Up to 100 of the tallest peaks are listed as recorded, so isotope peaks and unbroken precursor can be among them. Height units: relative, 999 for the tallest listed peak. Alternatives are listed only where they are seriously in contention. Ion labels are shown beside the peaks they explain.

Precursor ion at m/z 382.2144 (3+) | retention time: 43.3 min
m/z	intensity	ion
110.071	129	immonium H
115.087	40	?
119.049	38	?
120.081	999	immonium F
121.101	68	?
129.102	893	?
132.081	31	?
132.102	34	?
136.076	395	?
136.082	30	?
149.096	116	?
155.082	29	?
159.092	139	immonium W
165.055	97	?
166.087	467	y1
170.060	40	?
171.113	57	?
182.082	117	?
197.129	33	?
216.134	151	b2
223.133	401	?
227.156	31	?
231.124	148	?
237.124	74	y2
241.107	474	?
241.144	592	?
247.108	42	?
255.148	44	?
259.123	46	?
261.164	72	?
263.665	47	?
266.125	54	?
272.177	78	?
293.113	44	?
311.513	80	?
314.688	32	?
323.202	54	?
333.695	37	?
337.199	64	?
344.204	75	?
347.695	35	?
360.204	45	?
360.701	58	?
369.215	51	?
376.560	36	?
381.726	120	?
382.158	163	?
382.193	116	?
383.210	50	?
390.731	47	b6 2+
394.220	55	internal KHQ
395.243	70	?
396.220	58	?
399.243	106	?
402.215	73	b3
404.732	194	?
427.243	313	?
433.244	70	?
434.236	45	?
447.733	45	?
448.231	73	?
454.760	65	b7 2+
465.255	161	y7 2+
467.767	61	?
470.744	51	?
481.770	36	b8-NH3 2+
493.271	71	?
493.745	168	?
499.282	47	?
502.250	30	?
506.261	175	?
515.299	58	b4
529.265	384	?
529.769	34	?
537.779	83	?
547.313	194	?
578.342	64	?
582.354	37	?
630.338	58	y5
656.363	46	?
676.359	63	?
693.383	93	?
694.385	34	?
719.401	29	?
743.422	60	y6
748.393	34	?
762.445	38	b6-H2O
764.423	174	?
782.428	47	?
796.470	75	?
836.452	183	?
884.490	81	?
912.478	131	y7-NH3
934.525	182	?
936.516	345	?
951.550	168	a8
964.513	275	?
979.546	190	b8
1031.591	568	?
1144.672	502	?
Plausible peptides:
1. SKWLKHQAF (99%)
Formula: C55H81N15O12; Calculated mass: 1143.6189 Da; Bond coverage: 6 of 8; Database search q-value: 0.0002; Source protein: Spectrin beta chain, non-erythrocytic 1 (SPTBN1, Q01082); Position in protein: 1311-1319; Protein's organism: Homo sapiens; Measured neutral mass: 1143.621 Da

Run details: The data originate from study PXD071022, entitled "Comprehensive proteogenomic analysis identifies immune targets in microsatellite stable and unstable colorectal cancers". This sample is of Homo sapiens origin. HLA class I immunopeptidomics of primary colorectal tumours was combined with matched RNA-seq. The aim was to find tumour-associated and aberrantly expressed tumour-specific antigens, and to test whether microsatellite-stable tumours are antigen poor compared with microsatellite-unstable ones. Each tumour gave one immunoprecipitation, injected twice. Recorded for this sample: material: primary tumor tissue (colon); clinical group: colorectal adenocarcinoma; extract: HLA class I peptides (W6/32 immunoprecipitation). Keep in mind that nobody digested this sample with a protease before measuring it. The peptides were measured on Orbitrap Ascend.